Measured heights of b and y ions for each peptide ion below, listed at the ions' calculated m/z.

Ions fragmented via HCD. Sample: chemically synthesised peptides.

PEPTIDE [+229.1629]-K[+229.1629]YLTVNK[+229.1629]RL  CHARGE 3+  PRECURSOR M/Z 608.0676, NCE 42
288.2030; 178 "y(2)"
294.2177; 533 "b(1)++"
323.2341; 111 "y(3)++"
375.7494; 889 "b(2)++"
432.2914; 1000 "b(3)++"
480.3136; 133 "y(6)++"
482.8152; 844 "b(4)++"
532.3494; 355 "b(5)++"
536.8557; 111 "y(7)++"
587.4281; 600 "b(1)"
589.3709; 289 "b(6)++"
618.3873; 178 "y(8)++"
750.4915; 222 "b(2)"
759.5038; 400 "y(4)"
858.5723; 222 "y(5)"
863.5755; 244 "b(3)"
959.6199; 533 "y(6)"
964.6232; 267 "b(4)"
1063.6915; 156 "b(5)"
1072.7040; 267 "y(7)"
1177.7345; 178 "b(6)"
1235.7673; 467 "y(8)"

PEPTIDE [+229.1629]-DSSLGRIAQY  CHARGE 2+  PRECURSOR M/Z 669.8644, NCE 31
182.0812; 100 "y(1)"
310.1397; 100 "y(2)"
345.1971; 430 "b(1)"
381.1768; 50 "y(3)"
423.2375; 480 "b(6)++"
432.2292; 80 "b(2)"
479.7796; 70 "b(7)++"
515.2982; 180 "b(8)++"
519.2612; 200 "b(3)"
579.3275; 730 "b(9)++"
632.3453; 400 "b(4)"
689.3668; 120 "b(5)"
707.3835; 170 "y(6)"
820.4676; 120 "y(7)"
907.4996; 170 "y(8)"
994.5316; 1000 "y(9)"
1029.5890; 70 "b(8)"

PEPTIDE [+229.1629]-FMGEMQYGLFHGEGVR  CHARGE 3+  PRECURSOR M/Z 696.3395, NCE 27
175.1190; 230 "y(1)"
327.6695; 520 "y(6)++"
331.2088; 190 "y(3)"
401.2037; 490 "y(7)++"
457.7458; 180 "y(8)++"
460.2514; 70 "y(4)"
486.2565; 420 "y(9)++"
508.2791; 70 "b(2)"
517.2729; 830 "y(5)"
565.3006; 60 "b(3)"
567.7881; 370 "y(10)++"
631.8174; 100 "y(11)++"
654.3318; 810 "y(6)"
694.3431; 1000 "b(4)"
697.3377; 600 "y(12)++"
785.8729; 300 "b(11)++"
801.4002; 780 "y(7)"
825.3837; 360 "b(5)"
878.9048; 130 "b(13)++"
914.4843; 140 "y(8)"
953.4422; 640 "b(6)"
956.9498; 120 "b(15)++"
971.5057; 500 "y(9)"
1116.5056; 80 "b(7)"
1134.5691; 350 "y(10)"
1173.5270; 190 "b(8)"
1286.6111; 150 "b(9)"
1433.6794; 120 "b(10)"

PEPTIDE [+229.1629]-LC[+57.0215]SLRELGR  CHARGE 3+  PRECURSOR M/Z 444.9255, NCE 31
175.1190; 313 "y(1)"
232.1404; 209 "y(2)"
315.6877; 30 "y(5)++"
343.2543; 149 "b(1)"
345.2245; 373 "y(3)"
372.2298; 90 "y(6)++"
415.7458; 75 "y(7)++"
430.2547; 358 "b(5)++"
474.2671; 567 "y(4)"
494.7760; 343 "b(6)++"
495.7611; 239 "y(8)++"
503.2849; 269 "b(2)"
551.3181; 224 "b(7)++"
579.8287; 627 "b(8)++"
590.3170; 1000 "b(3)"
703.4010; 149 "b(4)"